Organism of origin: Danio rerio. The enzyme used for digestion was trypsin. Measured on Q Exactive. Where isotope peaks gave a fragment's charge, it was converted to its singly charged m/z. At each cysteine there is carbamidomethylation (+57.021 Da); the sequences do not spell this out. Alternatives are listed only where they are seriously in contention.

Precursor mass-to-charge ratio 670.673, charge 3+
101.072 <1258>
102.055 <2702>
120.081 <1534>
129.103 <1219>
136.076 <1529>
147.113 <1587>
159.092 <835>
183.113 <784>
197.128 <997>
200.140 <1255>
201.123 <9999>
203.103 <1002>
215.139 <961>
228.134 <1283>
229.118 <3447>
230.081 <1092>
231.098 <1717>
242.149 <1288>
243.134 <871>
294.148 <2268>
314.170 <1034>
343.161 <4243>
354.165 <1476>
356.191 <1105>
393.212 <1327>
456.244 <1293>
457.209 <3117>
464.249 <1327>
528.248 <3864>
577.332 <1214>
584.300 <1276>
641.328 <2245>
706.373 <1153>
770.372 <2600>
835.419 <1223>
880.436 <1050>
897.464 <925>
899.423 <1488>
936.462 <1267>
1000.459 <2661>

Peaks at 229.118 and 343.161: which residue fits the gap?
The gap equals 114.043 and corresponds to asparagine (N), which has a residue mass of 114.043.

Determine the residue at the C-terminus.
K, lysine.

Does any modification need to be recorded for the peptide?
Yes, this peptide has oxidation on M16.

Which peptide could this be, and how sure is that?
- DLNLQIEALTEELAYM[Oxidation]K (confidence 0.99)

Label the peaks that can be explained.
201.123  a2
343.161  b3
528.248  y4
229.118  b2
457.209  y3
102.055  imm E
1000.459  y8
770.372  y6
294.148  y2
641.328  y5
231.098  TE internal
147.113  y1
136.076  imm Y
899.423  y7
393.212  y3-64
464.249  y4-64
456.244  b4
242.149  LQ internal
228.134  LN internal
584.300  b5
936.462  y8-64
101.072  imm Q
200.140  LN-28 internal
835.419  y7-64
129.103  y1-18
577.332  y5-64
706.373  y6-64
356.191  NLQ internal
880.436  b8-17
314.170  IEA internal
203.103  TE-28 internal
197.128  LT-18 internal
215.139  LT internal
897.464  b8
243.134  IE internal

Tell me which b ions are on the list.
b2, b3, b4, b5 and b8.

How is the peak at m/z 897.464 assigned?
What appears at m/z 897.464 is b8, namely the first 8 residues (DLNLQIEA), charge 1+.

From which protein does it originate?
Si:dkeyp-113d7.4 protein (krt1-19e, Q1JQ08), residues 250 to 266.

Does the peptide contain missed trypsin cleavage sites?
Zero missed sites.